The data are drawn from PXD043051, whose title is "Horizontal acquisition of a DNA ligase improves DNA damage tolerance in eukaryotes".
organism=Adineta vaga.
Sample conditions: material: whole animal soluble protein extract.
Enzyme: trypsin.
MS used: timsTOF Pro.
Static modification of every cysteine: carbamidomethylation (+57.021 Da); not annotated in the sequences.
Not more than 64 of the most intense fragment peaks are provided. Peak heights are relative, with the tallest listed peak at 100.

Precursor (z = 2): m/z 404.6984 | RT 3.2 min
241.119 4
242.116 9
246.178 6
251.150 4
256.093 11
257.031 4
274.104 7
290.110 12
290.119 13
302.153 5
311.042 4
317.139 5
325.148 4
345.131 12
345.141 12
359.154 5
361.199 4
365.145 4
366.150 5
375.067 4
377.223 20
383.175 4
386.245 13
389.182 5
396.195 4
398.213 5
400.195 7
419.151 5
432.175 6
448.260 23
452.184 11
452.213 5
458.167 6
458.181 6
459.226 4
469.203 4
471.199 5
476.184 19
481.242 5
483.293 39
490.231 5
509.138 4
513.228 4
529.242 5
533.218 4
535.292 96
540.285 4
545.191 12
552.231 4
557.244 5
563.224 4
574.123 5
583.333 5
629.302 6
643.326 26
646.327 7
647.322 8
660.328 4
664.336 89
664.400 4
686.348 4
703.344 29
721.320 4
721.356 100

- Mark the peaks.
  {"y7": 721.356, "y5": 535.292, "y6": 664.336, "y7-H2O": 703.344, "int AAM[+15.9949]": 290.119, "b4": 345.141, "b3-H2O": 256.093, "b3": 274.104, "y6-H2O": 646.327}

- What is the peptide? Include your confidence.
    SGEAAM[+15.9949]VK (confidence 98%)

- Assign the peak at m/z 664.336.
  m/z: 664.336 | Ion: y6 | Description: the last 6 residues (EAAMVK), charge 1+

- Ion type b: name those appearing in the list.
  b3 and b4.